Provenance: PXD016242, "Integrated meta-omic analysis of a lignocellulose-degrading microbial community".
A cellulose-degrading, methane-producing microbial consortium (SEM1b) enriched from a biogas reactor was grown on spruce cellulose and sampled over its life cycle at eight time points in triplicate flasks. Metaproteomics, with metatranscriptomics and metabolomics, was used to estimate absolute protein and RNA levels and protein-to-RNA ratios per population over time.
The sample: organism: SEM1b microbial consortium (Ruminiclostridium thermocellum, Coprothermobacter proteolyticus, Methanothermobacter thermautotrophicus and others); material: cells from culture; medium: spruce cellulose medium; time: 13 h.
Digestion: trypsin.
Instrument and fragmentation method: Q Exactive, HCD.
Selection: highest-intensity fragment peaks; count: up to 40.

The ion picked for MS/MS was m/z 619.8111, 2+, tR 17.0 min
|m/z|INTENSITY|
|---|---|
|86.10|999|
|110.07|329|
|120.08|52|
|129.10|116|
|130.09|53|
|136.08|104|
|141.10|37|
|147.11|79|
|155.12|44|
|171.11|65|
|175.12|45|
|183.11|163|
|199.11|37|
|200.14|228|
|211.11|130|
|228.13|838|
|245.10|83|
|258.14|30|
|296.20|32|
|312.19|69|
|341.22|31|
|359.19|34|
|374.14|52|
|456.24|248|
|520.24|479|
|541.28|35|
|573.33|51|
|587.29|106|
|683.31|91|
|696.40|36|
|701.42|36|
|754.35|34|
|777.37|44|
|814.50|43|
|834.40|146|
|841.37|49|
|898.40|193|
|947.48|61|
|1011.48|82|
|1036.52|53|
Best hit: INIGSAYPM(+15.99)EK
ID confidence: confident
Could also be: none
Modified residues: oxidation on M9
Monoisotopic mass: 1237.6013 Da
Mass error: +5.1 ppm
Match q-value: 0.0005
Protein's organism: Coprothermobacter proteolyticus
Neutral mass: 1237.608 Da
Labelled peaks: 86.10 -> immonium L/I, 228.13 -> b2, 520.24 -> y4, 456.24 -> y4-CH4SO, 200.14 -> a2, 898.40 -> y8, 834.40 -> y8-CH4SO, 211.11 -> b2-NH3, 129.10 -> y1-H2O, 136.08 -> immonium Y, 683.31 -> y5, 245.10 -> int PM(+15.99), 1011.48 -> y9, 147.11 -> y1, 171.11 -> int IG, 947.48 -> y9-CH4SO, 130.09 -> y1-NH3, 374.14 -> int PM(+15.99)E, 841.37 -> y7, 777.37 -> y7-CH4SO, 359.19 -> y3-CH4SO, 754.35 -> y6, 341.22 -> b3, 258.14 -> y2-H2O